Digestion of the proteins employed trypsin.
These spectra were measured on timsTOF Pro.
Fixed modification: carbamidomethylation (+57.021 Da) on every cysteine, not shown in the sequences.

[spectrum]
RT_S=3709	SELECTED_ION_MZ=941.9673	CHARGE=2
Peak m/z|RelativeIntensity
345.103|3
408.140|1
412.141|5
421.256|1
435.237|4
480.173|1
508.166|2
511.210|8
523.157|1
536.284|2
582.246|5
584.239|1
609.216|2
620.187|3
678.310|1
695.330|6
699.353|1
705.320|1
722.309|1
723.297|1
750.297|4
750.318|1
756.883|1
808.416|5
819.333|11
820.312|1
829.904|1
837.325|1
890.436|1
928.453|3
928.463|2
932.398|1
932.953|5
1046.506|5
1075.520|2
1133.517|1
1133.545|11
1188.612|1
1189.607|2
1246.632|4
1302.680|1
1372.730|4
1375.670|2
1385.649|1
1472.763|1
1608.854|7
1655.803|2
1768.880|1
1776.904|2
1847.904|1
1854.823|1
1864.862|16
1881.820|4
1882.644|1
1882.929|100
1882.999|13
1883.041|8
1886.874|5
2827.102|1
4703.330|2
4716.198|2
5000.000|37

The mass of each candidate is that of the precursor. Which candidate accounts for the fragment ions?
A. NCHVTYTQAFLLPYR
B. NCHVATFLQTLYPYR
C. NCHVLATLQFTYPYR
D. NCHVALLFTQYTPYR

Answer: D, NCHVALLFTQYTPYR. Tally of matched b and y ions: 6 for A, 7 for B, 9 for C and 14 for D.

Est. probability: 0.99
Peak labels:
435.237	y3+
536.284	y4+
699.353	y5+
928.453	y7+
1075.520	y8+
1188.612	y9+
1372.730	y11+
1608.854	y13+
1768.880	y14+
412.141	b3+
511.210	b4+
582.246	b5+
695.330	b6+
808.416	b7+
678.310	b6-NH3+
932.953	prec-H2O++
1882.929	prec+
1189.607	y9+ 13C